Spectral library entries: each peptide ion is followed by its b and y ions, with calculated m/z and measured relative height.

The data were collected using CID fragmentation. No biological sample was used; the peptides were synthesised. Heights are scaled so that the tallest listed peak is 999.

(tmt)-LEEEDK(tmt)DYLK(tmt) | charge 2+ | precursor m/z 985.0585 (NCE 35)
{343.254, 40} "b1"
{376.276, 260} "y1"
{472.297, 130} "b2"
{489.360, 90} "y2"
{562.858, 340} "y5++"
{601.339, 140} "b3"
{620.371, 70} "y6++"
{652.423, 969} "y3"
{659.351, 340} "b7++"
{684.892, 100} "y7++"
{730.382, 120} "b4"
{740.882, 130} "b8++"
{749.414, 210} "y8++"
{767.450, 100} "y4"
{797.424, 120} "b9++"
{813.935, 100} "y9++"
{845.409, 859} "b5"
{1124.708, 709} "y5"
{1202.667, 80} "b6"
{1239.735, 130} "y6"
{1317.694, 999} "b7"
{1368.777, 100} "y7"
{1480.757, 110} "b8"
{1497.820, 70} "y8"
{1593.841, 150} "b9"
{1626.863, 60} "y9"